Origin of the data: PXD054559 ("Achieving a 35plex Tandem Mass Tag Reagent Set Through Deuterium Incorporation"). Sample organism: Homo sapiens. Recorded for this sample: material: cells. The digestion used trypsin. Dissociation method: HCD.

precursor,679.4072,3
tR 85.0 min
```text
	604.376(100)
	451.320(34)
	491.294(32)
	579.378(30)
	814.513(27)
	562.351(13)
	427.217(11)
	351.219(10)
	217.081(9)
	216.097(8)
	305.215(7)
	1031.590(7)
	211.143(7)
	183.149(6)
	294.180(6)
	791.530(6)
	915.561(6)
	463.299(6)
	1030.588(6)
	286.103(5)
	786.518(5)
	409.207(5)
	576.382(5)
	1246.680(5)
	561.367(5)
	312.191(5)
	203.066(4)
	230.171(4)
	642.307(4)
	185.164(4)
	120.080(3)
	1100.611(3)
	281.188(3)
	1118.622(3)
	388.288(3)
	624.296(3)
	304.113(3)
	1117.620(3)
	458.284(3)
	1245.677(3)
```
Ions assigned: 451.320: y1+ | 579.378: y2+ | 791.530: y4+ | 491.294: b1+ | 604.376: b2+ | 814.513: b4+ | 915.561: b5+ | 1030.588: b6+ | 1117.620: b7+ | 1245.677: b8+ | 561.367: y2-H2O+ | 562.351: y2-NH3+ | 463.299: a1+ | 576.382: a2+ | 786.518: a4+ | 183.149: int LP-CO | 203.066: int DS | 211.143: int LP | 216.097: int SQ | 217.081: int TD | 286.103: int TDS-H2O | 294.180: int PLT-H2O | 304.113: int TDS | 312.191: int PLT | 427.217: int PLTD | 642.307: int PLTDSQ | 305.215: cleaved tag | 1031.590: b6+ isotope | 1118.622: b7+ isotope
Proposed sequence: (+304.21)-WLPLTDSQIVQK(+304.21)
Estimated confidence: 0.99
Mods: a TMTpro tag on the N-terminus and a TMTpro tag on K12; Chemical formula: C82[13C]14H156N18[15N]4O25; Precursor mass error: +1.7 ppm; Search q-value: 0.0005; Taxon: Homo sapiens; Specificity: one end was not made by the enzyme; Residues whose order the peaks leave open: P3-L4, I9-V10